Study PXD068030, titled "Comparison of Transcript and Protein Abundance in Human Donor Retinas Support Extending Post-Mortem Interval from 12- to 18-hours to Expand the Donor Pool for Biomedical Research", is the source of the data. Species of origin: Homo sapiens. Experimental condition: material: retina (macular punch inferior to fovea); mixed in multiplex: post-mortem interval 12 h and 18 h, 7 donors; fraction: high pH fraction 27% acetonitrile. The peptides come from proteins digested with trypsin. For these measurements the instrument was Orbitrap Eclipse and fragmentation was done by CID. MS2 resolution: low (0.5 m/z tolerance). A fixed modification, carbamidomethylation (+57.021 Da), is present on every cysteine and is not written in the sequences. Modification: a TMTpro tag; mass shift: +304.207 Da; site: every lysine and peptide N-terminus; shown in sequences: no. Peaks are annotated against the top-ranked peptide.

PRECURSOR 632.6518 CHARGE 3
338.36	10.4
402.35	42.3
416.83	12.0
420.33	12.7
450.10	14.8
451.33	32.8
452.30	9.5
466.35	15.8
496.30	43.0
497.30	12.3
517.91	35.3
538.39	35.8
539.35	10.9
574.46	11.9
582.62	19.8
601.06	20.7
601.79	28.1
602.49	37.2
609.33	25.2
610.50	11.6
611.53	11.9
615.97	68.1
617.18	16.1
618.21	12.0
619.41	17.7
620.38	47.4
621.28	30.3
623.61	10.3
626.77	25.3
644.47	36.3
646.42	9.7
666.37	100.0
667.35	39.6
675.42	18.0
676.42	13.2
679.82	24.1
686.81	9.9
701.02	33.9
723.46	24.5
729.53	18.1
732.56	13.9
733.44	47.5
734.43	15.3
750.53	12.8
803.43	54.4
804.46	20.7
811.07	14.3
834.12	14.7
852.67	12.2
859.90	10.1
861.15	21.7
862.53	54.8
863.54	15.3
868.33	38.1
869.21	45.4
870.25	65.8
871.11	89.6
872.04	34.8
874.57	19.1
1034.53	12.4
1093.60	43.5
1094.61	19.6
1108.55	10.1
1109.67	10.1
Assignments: 496.30: y4, 609.33: y5, 666.37: y6, 803.43: y7, 402.35: y7^2, 874.57: y8, 1034.53: y9, 517.91: y9^2, 582.62: y10^2, 620.38: b2, 733.44: b3, 862.53: b4, 1093.60: b6, 615.97: b7^2, 644.47: b8^2, 701.02: b9^2, 729.53: b10^2, 811.07: b11^2, 538.39: b6-H2O^2, 852.67: b12-H2O^2, 626.77: precursor-H2O^3, 497.30: y4 M+1, 610.50: y5 M+1, 667.35: y6 M+1, 734.43: b3 M+1, 804.46: y7 M+1, 863.54: b4 M+1, 1094.61: b6 M+1
Plausible peptides:
1. EWIECAHGIGYTR	0.99
Share of listed intensity explained: 54% | Bond coverage: 10 of 12 | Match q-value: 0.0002 | Species: Homo sapiens | Precursor neutral mass: 1894.934 Da | Residues whose order the peaks leave open: E1-W2, T12-R13